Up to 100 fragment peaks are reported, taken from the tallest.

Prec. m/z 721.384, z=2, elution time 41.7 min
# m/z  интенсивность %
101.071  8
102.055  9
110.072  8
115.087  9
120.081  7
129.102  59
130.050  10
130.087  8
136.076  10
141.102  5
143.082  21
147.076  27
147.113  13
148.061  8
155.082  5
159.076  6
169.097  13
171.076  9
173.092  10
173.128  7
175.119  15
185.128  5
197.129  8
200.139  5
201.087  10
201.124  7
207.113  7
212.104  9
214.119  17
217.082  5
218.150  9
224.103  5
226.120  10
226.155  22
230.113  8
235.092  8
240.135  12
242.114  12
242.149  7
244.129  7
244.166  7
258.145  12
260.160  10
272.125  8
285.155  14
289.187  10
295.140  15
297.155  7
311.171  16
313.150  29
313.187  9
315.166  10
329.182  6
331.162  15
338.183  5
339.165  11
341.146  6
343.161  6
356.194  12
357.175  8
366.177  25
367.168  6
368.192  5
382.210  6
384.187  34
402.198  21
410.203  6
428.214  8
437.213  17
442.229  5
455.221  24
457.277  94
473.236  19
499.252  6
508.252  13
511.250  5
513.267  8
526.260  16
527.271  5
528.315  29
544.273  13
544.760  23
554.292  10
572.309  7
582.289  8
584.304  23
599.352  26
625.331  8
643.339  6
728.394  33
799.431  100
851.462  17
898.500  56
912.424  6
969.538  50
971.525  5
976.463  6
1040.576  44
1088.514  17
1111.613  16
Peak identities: 147.113: y1 | 218.150: y2 | 289.187: y3 | 457.277: y5 | 528.315: y6 | 599.352: y7 | 728.394: y8 | 799.431: y9 | 898.500: y10 | 969.538: y11 | 1040.576: y12 | 1111.613: y13 | 143.082: b2 | 230.113: b3 | 331.162: b4 | 402.198: b5 | 473.236: b6 | 544.273: b7 | 643.339: b8 | 129.102: y1-H2O | 130.087: y1-NH3 | 200.139: y2-H2O | 201.124: y2-NH3 | 212.104: b3-H2O | 313.150: b4-H2O | 384.187: b5-H2O | 455.221: b6-H2O | 526.260: b7-H2O | 625.331: b8-H2O | 115.087: a2 | 141.102: internal-AP-CO | 155.082: internal-TA-H2O | 159.076: internal-AS | 169.097: internal-AP | 173.092: internal-TA | 201.087: internal-AE | 214.119: internal-AAA | 226.120: internal-TAA-H2O | 240.135: internal-AAP | 242.149: internal-AAV | 244.129: internal-TAA | 272.125: internal-AEA | 311.171: internal-AAPA | 313.187: internal-AAAV | 315.166: internal-TAAA | 343.161: internal-AEAA | 102.055: imm(E)
Ranked matches:
1) AASTAAAVAEAAPAAAK [99%]
Modifications: none
Theoretical neutral mass: 1440.7573 Da
Share of listed intensity explained: 64%
Cleavages seen: 14 of 16
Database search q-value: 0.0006
Protein's organism: Giardia intestinalis
Measured neutral mass: 1440.753 Da
Specificity: one end was not made by the enzyme
Residues whose order the peaks leave open: P13-A14

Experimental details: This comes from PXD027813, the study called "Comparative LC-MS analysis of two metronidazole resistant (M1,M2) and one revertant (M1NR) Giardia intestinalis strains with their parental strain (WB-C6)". Origin (species): Giardia lamblia ATCC 50803. Experimental condition: material: trophozoite cells; medium: TYI-S-33; strain: WB-C6; genotype: parental, metronidazole sensitive. The proteins had been digested by trypsin. Instrument: Q Exactive Plus, HCD.